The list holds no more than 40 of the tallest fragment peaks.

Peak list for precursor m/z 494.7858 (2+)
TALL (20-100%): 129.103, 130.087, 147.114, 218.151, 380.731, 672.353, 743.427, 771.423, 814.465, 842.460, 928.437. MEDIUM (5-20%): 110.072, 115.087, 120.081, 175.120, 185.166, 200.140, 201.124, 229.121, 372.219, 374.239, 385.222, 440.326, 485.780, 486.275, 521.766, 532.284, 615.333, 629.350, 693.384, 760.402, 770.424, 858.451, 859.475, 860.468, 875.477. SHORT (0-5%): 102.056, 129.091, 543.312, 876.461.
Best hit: IDRVMGVAK
Probability: 0.99
Mods: none
Chemical formula: C42H77N13O12S
Precursor mass error: +3.5 ppm
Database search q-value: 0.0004
Source protein: Adenylosuccinate synthetase (purA, A0A1M6D4E7)
Protein positions: 258-266
Observed mass: 987.557 Da
Order not shown by the fragments: V4-M5
Fragment assignments: 129.10 = y1-H2O, 130.09 = y1-NH3, 147.11 = y1, 200.14 = y2-H2O, 201.12 = a2, 218.15 = y2, 229.12 = b2, 372.22 = y7-NH3++, 374.24 = y4, 380.73 = y7++, 385.22 = b3, 485.78 = p-H2O++, 486.28 = p-NH3++, 615.33 = b5, 672.35 = b6, 743.43 = y7-NH3, 771.42 = b7, 814.47 = a8, 842.46 = b8, 858.45 = y8-NH3, 875.48 = y8

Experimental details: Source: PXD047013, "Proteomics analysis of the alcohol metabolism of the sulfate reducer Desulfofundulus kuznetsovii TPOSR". The sample analysed here came from Desulfofundulus sp. TPOSR. Experimental condition: strain: TPOSR (DSM 110707); genome: GCF_011393055.1; material: cells; treatment: methanol (20 mM) as electron donor; time: mid-exponential phase. The proteins had been digested by trypsin. Tandem mass spectra were obtained on Orbitrap Exploris 480 by means of HCD fragmentation.